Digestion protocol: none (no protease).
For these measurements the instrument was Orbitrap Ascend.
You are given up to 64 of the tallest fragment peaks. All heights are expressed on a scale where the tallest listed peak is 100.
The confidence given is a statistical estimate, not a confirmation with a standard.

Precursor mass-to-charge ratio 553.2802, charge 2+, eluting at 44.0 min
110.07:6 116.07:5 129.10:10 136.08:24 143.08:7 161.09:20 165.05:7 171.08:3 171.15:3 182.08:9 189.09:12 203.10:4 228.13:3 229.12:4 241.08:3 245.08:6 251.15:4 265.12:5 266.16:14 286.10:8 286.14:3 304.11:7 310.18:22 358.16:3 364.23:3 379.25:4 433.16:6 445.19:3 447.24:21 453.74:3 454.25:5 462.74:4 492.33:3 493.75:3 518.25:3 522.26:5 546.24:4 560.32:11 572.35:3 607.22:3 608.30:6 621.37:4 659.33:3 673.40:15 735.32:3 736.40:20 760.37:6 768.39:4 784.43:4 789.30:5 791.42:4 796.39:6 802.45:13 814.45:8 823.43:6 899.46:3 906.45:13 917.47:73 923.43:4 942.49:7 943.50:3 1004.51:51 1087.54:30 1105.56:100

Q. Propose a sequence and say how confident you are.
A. TSDELLHKY [confident]

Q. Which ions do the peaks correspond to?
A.
- 917.47: y7
- 1004.51: y8
- 136.08: Y immonium
- 310.18: y2
- 447.24: y3
- 161.09: a2
- 673.40: y5
- 266.16: int(HK)
- 802.45: y6
- 189.09: b2
- 560.32: y4
- 182.08: y1
- 286.10: b3-H2O
- 304.11: b3
- 433.16: b4
- 796.39: b7
- 245.08: int(DE)
- 110.07: H immonium
- 546.24: b5
- 379.25: int(LHK)
- 768.39: a7
- 462.74: b8++
- 784.43: y6-H2O
- 251.15: int(LH)
- 171.08: b2-H2O
- 364.23: int(LLH)
- 453.74: b8-H2O++
- 518.25: a5
- 493.75: y8-H2O++
- 492.33: int(LLHK)
- 445.19: int(SDEL)
- 659.33: b6
- 899.46: y7-H2O
- 358.16: int(DEL)

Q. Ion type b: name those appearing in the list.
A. b2, b3, b4, b5, b6, b7 and b8.

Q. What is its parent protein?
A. Prickle-like protein 2 (PRICKLE2, Q7Z3G6), residues 805 to 813.